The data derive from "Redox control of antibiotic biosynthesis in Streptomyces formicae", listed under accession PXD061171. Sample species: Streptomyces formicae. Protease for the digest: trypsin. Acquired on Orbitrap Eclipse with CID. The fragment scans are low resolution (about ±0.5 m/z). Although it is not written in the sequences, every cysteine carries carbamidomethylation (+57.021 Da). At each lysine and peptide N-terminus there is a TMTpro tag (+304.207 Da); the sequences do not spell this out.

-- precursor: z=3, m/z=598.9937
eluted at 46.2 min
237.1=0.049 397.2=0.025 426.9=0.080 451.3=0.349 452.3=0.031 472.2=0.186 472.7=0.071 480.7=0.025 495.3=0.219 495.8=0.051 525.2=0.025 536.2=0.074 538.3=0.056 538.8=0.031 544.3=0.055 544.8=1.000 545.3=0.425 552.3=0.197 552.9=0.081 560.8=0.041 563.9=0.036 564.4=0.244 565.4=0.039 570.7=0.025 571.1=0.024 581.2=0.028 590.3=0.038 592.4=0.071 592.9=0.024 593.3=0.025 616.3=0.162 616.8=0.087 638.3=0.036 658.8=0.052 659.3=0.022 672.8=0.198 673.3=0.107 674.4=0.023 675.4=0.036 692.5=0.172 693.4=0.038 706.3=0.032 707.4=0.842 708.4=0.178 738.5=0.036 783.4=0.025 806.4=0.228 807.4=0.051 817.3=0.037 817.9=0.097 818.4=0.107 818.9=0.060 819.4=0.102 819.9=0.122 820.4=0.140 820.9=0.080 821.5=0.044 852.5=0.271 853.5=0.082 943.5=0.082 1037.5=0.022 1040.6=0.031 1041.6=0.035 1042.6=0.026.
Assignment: TADDVHCQIK
Posterior probability: 99%
Mods: only the fixed ones
Molecular formula: C64[13C]14H129N17[15N]4O24S
Share of listed intensity explained: 65%
Bonds covered: 7 of 9
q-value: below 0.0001
Protein's organism: Streptomyces formicae
Residues whose order the peaks leave open: T1-D3
Identified fragments: 451.3: y1 | 564.4: y2 | 692.5: y3 | 852.5: y4 | 426.9: y4++ | 495.3: y5++ | 544.8: y6++ | 592.4: b3 | 707.4: b4 | 806.4: b5 | 943.5: b6 | 472.2: b6++ | 552.3: b7++ | 616.3: b8++ | 672.8: b9++ | 452.3: y1 13C | 565.4: y2 13C | 693.4: y3 13C | 708.4: b4 13C | 807.4: b5 13C | 853.5: y4 13C